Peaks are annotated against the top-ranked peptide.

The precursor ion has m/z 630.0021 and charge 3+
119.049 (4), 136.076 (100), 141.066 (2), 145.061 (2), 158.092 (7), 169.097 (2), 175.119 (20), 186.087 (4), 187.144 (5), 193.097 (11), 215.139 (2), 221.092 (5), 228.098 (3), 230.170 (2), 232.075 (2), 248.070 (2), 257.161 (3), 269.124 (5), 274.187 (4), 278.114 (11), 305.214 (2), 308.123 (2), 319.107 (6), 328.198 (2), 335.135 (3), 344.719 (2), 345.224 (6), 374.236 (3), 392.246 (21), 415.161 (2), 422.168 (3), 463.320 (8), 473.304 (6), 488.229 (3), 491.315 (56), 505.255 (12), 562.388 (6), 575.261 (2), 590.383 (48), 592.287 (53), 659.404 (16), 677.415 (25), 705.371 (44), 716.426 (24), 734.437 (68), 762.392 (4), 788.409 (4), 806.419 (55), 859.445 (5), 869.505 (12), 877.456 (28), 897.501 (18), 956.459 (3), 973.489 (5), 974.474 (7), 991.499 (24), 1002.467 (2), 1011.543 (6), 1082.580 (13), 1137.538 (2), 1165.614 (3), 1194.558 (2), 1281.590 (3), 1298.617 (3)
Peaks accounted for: 136.08 -> Imm-Y, 145.06 -> internal SG, 158.09 -> y1-NH3, 175.12 -> y1, 186.09 -> internal NA, 187.14 -> internal TL-CO, 193.10 -> internal GY-CO, 215.14 -> internal TL, 221.09 -> internal GY, 232.08 -> internal C(+57.02)A, 248.07 -> internal SC(+57.02), 257.16 -> y2-NH3, 274.19 -> y2, 278.11 -> internal YN, 305.21 -> tag ion, 308.12 -> internal SGY, 319.11 -> internal SC(+57.02)A, 328.20 -> y3-NH3, 335.14 -> internal GYN, 345.22 -> y3, 392.25 -> b1, 422.17 -> internal SGYN, 463.32 -> a2, 473.30 -> b2-H2O, 488.23 -> y4-NH3, 491.32 -> b2, 505.26 -> y4, 562.39 -> a3, 575.26 -> y5-NH3, 590.38 -> b3, 592.29 -> y5, 659.40 -> b4-H2O, 677.42 -> b4, 705.37 -> y6, 716.43 -> b5-H2O, 734.44 -> b5, 788.41 -> y7-H2O, 806.42 -> y7, 859.45 -> y8-H2O, 869.51 -> a6, 877.46 -> y8, 897.50 -> b6, 973.49 -> y9-H2O, 974.47 -> y9-NH3, 991.50 -> y9, 1011.54 -> b7, 1082.58 -> b8, 1137.54 -> y10-NH3, 1165.61 -> b9-H2O, 1194.56 -> y11-NH3, 1281.59 -> y12-NH3, 1298.62 -> y12
Possible sequences: {"(+304.21)-SVVSGYNATLSC(+57.02)AVR": "99%"}
PTMs: a TMTpro tag on the N-terminus and carbamidomethylation on C12
Molecular formula: C74[13C]7H135N21[15N]2O26S
Precursor error: -0.0 ppm
Bond coverage: 14 of 14
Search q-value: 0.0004
Protein: Myosin-binding protein C, cardiac-type (LOC103059827, A0A9F2QZM3)
Neutral mass: 1886.984 Da
Order taken from the database: none

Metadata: The sample under study is from Python bivittatus. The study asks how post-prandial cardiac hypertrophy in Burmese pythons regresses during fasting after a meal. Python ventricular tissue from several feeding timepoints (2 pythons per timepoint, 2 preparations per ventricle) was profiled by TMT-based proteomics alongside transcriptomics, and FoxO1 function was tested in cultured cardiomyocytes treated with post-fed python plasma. The sample: material: heart ventricle tissue; mixed: pooled feeding timepoints (TMT multiplex). Digested with trypsin. Spectra were acquired on Q Exactive HF-X. Fragment m/z values are singly charged equivalents where a charge could be assigned, and as recorded otherwise.